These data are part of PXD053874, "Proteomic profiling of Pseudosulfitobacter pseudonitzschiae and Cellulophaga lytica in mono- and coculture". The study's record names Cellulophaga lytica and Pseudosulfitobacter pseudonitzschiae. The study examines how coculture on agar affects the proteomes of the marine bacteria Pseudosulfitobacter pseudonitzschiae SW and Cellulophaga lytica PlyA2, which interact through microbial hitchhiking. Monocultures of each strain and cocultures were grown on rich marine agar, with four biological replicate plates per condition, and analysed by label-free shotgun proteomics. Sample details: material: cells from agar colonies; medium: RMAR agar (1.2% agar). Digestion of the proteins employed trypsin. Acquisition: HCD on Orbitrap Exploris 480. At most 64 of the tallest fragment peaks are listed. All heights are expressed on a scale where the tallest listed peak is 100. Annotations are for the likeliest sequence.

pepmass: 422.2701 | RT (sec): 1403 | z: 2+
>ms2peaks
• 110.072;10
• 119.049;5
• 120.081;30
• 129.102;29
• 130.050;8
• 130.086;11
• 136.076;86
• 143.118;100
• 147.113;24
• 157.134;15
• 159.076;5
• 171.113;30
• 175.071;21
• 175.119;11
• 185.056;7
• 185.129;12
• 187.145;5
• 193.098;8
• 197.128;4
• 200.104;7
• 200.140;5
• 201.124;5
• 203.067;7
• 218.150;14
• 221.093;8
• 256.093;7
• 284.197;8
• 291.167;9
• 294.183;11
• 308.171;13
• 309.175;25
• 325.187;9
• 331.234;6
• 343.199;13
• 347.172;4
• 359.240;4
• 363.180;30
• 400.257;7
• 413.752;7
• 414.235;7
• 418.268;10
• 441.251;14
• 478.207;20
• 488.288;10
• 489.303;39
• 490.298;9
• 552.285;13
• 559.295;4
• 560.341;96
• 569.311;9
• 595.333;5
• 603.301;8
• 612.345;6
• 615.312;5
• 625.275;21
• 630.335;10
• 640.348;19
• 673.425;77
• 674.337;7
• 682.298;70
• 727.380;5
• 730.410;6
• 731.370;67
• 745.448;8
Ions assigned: 143.12 (a2); 560.34 (y6); 673.43 (y7); 489.30 (y5); 171.11 (b2); 129.10 (y1-H2O); 147.11 (y1); 218.15 (y2); 343.20 (int(IAAS)); 130.09 (y1-NH3); 418.27 (y4); 284.20 (b3); 413.75 (prec-NH3++); 400.26 (y4-H2O); 331.23 (y3); 200.14 (y2-H2O); 201.12 (y2-NH3)
Proposed sequence: GIIAASLAK
Conf.: confident
Modified residues: none; Monoisotopic mass: 842.5226 Da; Mass error: +3.7 ppm; Intensity explained: 41%; From protein: CTP synthase (pyrG, F0RH17); Species: Cellulophaga lytica
Probably mixed in: YGFDGMR, charge 2, m/z 423.19; its peaks: 175.12 (y1); 221.09 (b2); 363.18 (y3); 478.21 (y4); 625.28 (y5); 682.30 (y6)